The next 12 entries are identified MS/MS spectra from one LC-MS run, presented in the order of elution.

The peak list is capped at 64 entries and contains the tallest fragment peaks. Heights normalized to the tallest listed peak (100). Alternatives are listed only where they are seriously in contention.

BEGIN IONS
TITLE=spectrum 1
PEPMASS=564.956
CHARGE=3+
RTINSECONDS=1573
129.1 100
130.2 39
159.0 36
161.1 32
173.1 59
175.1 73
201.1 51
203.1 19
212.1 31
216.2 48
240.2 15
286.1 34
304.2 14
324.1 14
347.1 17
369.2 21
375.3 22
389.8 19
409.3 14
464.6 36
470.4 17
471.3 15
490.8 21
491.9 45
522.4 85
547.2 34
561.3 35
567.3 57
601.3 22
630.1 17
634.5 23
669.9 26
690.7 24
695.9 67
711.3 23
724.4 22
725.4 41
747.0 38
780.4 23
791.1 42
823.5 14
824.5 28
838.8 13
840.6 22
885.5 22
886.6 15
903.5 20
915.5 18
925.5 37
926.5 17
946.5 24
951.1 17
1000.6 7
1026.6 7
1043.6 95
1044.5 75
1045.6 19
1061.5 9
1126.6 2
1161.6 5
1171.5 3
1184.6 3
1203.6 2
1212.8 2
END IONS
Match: ISCMSKPPAPNPTPPR - fairly high, 90%
Precursor neutral mass: 1691.846 Da
Peak assignments: 173.1 [a2], 175.1 [y1], 201.1 [b2], 286.1 [b3-H2O], 304.2 [b3], 369.2 [y3], 389.8 [y7++], 522.4 [y10++], 567.3 [y5], 630.1 [y12++], 711.3 [b14++], 747.0 [y14++], 915.5 [b9], 946.5 [y9], 1026.6 [y10-NH3], 1043.6 [y10], 1044.5 [y10 isotope], 1126.6 [b11], 1171.5 [y11]

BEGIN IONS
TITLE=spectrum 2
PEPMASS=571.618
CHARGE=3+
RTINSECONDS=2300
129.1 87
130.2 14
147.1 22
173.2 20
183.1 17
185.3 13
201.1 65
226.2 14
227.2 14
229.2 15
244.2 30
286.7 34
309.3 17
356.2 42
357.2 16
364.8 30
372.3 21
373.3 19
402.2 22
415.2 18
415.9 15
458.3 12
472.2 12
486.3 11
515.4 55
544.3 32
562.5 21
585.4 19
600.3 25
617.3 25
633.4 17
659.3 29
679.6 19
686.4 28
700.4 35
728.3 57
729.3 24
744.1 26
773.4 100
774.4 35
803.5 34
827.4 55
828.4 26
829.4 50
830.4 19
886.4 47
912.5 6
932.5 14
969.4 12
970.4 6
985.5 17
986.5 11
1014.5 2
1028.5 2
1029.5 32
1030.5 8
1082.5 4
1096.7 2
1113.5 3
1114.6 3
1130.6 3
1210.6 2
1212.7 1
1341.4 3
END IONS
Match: NEEPYGHLNPKWTK - fairly high, 90%
Explained intensity: 30%
Precursor neutral mass: 1711.832 Da
Peak assignments: 129.1 [y1-H2O], 147.1 [y1], 244.2 [b2], 415.2 [y10+++], 659.3 [y5], 773.4 [y6], 774.4 [y6 isotope], 827.4 [b7], 828.4 [b7 isotope], 886.4 [y7], 912.5 [a8]

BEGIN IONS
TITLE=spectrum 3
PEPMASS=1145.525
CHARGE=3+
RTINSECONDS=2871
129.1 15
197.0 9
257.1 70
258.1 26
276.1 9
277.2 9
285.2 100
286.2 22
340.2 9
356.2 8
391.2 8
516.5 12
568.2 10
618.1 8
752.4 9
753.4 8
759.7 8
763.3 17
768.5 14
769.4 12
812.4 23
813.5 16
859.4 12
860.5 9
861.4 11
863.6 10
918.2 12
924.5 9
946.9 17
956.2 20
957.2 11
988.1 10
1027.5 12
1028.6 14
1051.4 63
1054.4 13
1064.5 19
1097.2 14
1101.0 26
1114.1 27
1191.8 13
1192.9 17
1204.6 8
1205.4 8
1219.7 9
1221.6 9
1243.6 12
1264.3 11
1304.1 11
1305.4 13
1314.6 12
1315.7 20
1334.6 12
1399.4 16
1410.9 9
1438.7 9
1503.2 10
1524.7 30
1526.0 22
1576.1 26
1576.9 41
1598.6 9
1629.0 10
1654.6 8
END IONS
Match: HFPEAGIHYPDSTTGDGKPLATDYNGNCSLEK - fairly high, 90%
Precursor neutral mass: 3433.553 Da
Peak assignments: 129.1 [y1-H2O], 257.1 [a2], 276.1 [y2], 285.2 [b2], 752.4 [b7], 863.6 [b16++], 946.9 [b18-H2O++ or b27-H2O+++], 956.2 [b18++], 1027.5 [y9], 1204.6 [b23++], 1243.6 [y11], 1314.6 [y12], 1524.7 [y14], 1576.1 [y30++]

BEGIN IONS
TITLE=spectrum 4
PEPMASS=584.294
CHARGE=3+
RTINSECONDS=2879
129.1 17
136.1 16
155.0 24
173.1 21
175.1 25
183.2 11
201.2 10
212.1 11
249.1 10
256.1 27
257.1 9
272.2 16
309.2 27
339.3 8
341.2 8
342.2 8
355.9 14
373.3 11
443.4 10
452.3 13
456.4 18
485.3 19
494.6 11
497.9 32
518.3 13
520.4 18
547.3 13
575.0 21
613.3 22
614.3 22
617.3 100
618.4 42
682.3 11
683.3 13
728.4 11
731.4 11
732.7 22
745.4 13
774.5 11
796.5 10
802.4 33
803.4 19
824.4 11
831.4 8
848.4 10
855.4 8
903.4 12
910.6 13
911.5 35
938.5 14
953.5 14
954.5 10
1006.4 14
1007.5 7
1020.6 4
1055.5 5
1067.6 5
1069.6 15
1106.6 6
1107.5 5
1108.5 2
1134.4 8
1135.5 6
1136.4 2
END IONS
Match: SGFRVPSATCQPFTPR - fairly high, 90%
Precursor neutral mass: 1749.860 Da
Peak assignments: 175.1 [y1], 272.2 [y2], 309.2 [y5++], 373.3 [y3], 443.4 [b9-H2O++], 452.3 [b9++], 520.4 [y4], 547.3 [b5], 617.3 [y5], 618.4 [y5 isotope], 728.4 [y6-NH3], 731.4 [b7], 745.4 [y6], 802.4 [b8], 803.4 [b8 isotope], 848.4 [y7], 903.4 [b9], 1006.4 [b10], 1007.5 [b10 isotope], 1020.6 [y9], 1106.6 [a11], 1107.5 [y10], 1108.5 [y10 isotope], 1134.4 [b11], 1135.5 [b11 isotope]

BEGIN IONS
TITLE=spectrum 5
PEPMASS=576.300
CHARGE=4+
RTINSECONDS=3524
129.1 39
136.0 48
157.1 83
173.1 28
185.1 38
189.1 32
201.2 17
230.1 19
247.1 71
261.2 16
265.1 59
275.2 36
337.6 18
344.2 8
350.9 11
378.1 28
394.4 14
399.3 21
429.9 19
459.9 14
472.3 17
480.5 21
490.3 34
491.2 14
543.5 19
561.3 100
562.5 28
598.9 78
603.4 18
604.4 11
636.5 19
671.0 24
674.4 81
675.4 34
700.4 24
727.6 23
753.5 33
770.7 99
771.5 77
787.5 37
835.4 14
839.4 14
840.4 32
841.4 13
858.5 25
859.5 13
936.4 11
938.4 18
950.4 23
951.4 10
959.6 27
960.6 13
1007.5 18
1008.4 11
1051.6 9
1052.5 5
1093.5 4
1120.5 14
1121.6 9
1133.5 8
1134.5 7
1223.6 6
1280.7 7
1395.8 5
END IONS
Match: EYCLGPTHEEAITALIASQKK - fairly high, 90%
Precursor neutral mass: 2301.171 Da
Peak assignments: 129.1 [y1-H2O], 136.0 [immonium Y], 265.1 [a2], 275.2 [y2], 337.6 [y6++], 378.1 [b3-H2O], 394.4 [y7++], 429.9 [y8++], 472.3 [y4-H2O], 480.5 [y9++], 490.3 [y4], 561.3 [y5], 562.5 [y5 isotope], 598.9 [y17+++], 671.0 [y19+++], 674.4 [y6], 675.4 [y6 isotope], 787.5 [y7], 858.5 [y8], 859.5 [y8 isotope], 950.4 [b18++], 959.6 [y9], 960.6 [y9 isotope]

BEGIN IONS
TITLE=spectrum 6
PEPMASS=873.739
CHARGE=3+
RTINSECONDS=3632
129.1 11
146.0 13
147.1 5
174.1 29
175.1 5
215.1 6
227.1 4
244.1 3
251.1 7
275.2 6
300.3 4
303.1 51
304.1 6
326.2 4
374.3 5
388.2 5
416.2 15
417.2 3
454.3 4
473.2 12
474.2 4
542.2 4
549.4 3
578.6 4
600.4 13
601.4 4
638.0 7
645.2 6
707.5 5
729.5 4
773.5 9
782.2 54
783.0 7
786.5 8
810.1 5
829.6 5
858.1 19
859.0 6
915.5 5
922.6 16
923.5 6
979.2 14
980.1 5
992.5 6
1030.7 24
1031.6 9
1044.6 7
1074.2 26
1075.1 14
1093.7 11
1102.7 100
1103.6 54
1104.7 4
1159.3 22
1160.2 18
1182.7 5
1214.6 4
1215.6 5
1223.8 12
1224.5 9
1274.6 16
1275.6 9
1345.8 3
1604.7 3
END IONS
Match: [+42.0106]-MELGSCLEGGREAAEEEGEPEVKK - fairly high, 90%
Precursor neutral mass: 2618.195 Da
Peak assignments: 129.1 [y1-H2O], 146.0 [a1], 174.1 [b1], 303.1 [b2], 374.3 [y3], 388.2 [a3], 416.2 [b3], 417.2 [b3 isotope], 473.2 [b4], 474.2 [b4 isotope], 542.2 [b5-H2O], 600.4 [y5], 601.4 [y5 isotope], 645.2 [b6-H2O], 729.5 [y6], 786.5 [y7], 829.6 [y15++], 858.1 [y16++], 915.5 [y8], 922.6 [y17++], 979.2 [y18++], 1030.7 [y19++], 1044.6 [y9], 1074.2 [y20++], 1093.7 [y21-H2O++], 1102.7 [y21++], 1159.3 [y22++], 1214.6 [y23-H2O++], 1223.8 [y23++]

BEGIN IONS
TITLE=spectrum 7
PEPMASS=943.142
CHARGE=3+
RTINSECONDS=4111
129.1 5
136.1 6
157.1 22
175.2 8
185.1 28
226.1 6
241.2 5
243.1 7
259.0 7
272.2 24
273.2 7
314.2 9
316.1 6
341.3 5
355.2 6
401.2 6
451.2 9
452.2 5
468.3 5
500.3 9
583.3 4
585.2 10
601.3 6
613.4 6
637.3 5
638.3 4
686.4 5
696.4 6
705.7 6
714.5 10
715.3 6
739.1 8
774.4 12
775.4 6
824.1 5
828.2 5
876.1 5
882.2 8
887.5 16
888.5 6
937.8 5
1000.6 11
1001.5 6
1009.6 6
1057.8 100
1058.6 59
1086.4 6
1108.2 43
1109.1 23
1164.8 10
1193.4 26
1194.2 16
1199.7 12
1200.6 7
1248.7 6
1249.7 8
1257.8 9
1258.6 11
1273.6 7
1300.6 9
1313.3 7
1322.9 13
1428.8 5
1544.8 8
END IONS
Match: ALEEGLTPQEICDKYHIIHADIYR - fairly high, 90%
Precursor neutral mass: 2826.404 Da
Peak assignments: 136.1 [immonium Y], 157.1 [a2 or y1-H2O], 175.2 [y1], 185.1 [b2], 226.1 [y3++], 314.2 [b3], 451.2 [y3], 500.3 [b5], 585.2 [a6], 613.4 [b6], 637.3 [y5], 686.4 [a7], 696.4 [b7-H2O], 714.5 [b7], 739.1 [y18+++], 774.4 [y6], 775.4 [y6 isotope], 824.1 [y13++], 882.2 [y22+++], 887.5 [y7], 888.5 [y7 isotope], 1000.6 [y8], 1001.5 [y8 isotope], 1057.8 [y17++], 1108.2 [y18++], 1164.8 [y19++], 1193.4 [y20++], 1248.7 [y21-H2O++], 1257.8 [y21++], 1300.6 [y10], 1313.3 [y22-H2O++], 1428.8 [y11]

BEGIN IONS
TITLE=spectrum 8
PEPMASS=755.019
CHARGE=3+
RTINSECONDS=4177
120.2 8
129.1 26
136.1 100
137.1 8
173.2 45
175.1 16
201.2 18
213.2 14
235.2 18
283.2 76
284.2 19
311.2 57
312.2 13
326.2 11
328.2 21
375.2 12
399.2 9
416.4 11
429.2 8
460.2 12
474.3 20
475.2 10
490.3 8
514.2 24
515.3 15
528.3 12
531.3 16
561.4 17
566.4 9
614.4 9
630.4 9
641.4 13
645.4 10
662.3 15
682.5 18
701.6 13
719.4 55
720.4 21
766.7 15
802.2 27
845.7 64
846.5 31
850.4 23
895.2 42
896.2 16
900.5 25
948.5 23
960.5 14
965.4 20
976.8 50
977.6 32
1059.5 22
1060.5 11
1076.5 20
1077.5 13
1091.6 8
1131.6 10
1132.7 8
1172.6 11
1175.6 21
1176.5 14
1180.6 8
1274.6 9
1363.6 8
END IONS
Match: MKPDIVCIPDDADMGTADSLR - fairly high, 90%
Precursor neutral mass: 2262.035 Da
Peak assignments: 175.1 [y1], 375.2 [y3], 490.3 [y4], 561.4 [y5], 614.4 [b11++], 662.3 [y6], 682.5 [y13++], 719.4 [y7], 720.4 [y7 isotope], 850.4 [y8], 900.5 [b8], 948.5 [y9-NH3], 965.4 [y9], 1363.6 [y13]

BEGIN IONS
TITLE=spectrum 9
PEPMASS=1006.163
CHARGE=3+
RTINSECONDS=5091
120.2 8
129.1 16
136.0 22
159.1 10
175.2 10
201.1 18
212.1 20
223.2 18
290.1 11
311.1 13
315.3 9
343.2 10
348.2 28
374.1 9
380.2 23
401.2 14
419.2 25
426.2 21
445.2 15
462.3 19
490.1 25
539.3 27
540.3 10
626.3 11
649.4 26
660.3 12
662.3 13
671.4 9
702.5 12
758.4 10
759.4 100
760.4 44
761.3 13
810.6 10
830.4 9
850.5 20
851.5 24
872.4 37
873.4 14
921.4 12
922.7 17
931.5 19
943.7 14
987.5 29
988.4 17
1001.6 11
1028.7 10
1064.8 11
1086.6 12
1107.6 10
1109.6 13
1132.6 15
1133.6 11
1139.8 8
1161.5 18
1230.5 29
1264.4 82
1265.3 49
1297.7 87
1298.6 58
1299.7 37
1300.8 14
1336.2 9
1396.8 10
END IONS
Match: AEFAAPSTDAPDKGYVVPNVDLPPLCSSR - fairly high, 90%
Precursor neutral mass: 3015.467 Da
Peak assignments: 120.2 [immonium F], 136.0 [immonium Y], 175.2 [y1 or y3++], 201.1 [b2], 348.2 [b3], 380.2 [y7++], 401.2 [b4-H2O], 419.2 [b4], 462.3 [a5], 490.1 [b5], 649.4 [y12++], 662.3 [y6], 759.4 [y7], 760.4 [y7 isotope], 830.4 [y15++], 851.5 [b17-H2O++], 872.4 [y8], 873.4 [y8 isotope], 922.7 [y17++], 987.5 [y9], 988.4 [y9 isotope], 1028.7 [y19++], 1086.6 [y10], 1264.4 [y24++], 1297.7 [y12], 1298.6 [y12 isotope], 1396.8 [y13]

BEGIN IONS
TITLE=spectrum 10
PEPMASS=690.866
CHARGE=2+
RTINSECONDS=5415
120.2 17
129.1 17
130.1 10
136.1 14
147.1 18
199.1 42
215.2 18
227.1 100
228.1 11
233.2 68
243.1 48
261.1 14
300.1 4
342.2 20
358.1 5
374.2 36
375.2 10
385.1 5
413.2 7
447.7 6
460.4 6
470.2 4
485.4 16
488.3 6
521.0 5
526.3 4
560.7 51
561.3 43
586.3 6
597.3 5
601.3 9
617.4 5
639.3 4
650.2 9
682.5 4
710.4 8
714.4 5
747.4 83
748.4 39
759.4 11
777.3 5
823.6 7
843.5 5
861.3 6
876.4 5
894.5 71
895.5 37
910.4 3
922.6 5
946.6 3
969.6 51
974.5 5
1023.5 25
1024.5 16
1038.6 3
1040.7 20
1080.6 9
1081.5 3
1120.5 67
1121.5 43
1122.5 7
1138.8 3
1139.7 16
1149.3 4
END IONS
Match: FLPEFPSCSLLK - fairly high, 90%
Precursor neutral mass: 1379.717 Da
Peak assignments: 129.1 [y1-H2O], 147.1 [y1], 233.2 [a2], 243.1 [b2-H2O], 261.1 [b2], 358.1 [b3], 374.2 [y7++], 447.7 [y8++], 460.4 [y4], 470.2 [b4-NH3], 560.7 [y10++], 650.2 [y6], 747.4 [y7], 748.4 [y7 isotope], 876.4 [y8-H2O], 894.5 [y8], 895.5 [y8 isotope], 1023.5 [y9], 1024.5 [y9 isotope], 1120.5 [y10]

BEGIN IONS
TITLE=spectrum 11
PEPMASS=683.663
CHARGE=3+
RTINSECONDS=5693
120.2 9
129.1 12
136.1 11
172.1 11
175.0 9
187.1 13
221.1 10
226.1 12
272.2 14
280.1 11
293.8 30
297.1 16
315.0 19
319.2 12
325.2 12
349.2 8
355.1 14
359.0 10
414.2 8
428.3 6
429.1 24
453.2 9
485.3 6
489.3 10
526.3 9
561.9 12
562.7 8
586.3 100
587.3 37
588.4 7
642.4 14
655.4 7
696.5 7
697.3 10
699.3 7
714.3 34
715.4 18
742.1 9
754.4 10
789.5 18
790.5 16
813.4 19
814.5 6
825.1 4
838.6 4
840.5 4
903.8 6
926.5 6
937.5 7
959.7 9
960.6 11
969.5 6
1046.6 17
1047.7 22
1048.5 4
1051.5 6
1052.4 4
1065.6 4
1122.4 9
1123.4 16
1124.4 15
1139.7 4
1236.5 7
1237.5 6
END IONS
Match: TVAEGEECAREMGVDIIAR - fairly high, 90%
Precursor neutral mass: 2047.967 Da
Peak assignments: 175.0 [y1], 272.2 [b3], 359.0 [y3 or b7++], 789.5 [b15++], 825.1 [y15++], 1046.6 [b10]

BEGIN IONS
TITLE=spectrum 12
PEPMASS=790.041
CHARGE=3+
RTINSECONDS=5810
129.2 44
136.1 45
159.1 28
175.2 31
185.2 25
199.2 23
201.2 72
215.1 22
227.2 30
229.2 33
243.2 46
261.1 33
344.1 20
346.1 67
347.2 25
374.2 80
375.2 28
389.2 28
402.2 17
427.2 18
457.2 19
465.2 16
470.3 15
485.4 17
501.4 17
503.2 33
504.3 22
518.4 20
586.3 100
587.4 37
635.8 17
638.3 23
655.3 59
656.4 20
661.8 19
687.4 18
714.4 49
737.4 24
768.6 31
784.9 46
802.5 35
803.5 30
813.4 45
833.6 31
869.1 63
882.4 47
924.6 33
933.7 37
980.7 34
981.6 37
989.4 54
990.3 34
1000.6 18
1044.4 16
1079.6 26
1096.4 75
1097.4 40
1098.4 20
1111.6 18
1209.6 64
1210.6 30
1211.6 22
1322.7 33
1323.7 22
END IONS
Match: [+42.0106]-CDIEEATNQLLDVNLHENQK - fairly high, 90%
Precursor neutral mass: 2367.101 Da
Peak assignments: 261.1 [b2], 346.1 [a3], 374.2 [b3], 375.2 [b3 isotope], 389.2 [y3], 503.2 [b4], 518.4 [y4], 638.3 [y5-NH3], 655.3 [y5], 656.4 [y5 isotope], 661.8 [y11++], 833.6 [y14++], 869.1 [y15++], 882.4 [y7], 933.7 [y16++], 981.6 [y8], 1079.6 [y9-NH3], 1096.4 [y9], 1097.4 [y9 isotope], 1111.6 [b19++], 1209.6 [y10], 1210.6 [y10 isotope], 1322.7 [y11], 1323.7 [y11 isotope]

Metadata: The biological material was derived from Homo sapiens. GFP-Trap pull-down from transfected HEK cell lysates, on-bead trypsin/LysC digestion, C18 StageTip desalting; nanoLC C18 50 cm, 100 min gradient, Orbitrap Fusion with HCD and ion-trap MS/MS; Sequest HT/Proteome Discoverer search results (.msf). Experimental condition: strain: HEK; material: cell lysate; extract: GFP-Trap immunoprecipitation, on-bead trypsin/LysC digest; time: 2 days after transfection. Digestion protease: trypsin. Instrument: Orbitrap Fusion, HCD. Fragments were measured at unit resolution, so match them within 0.5 m/z.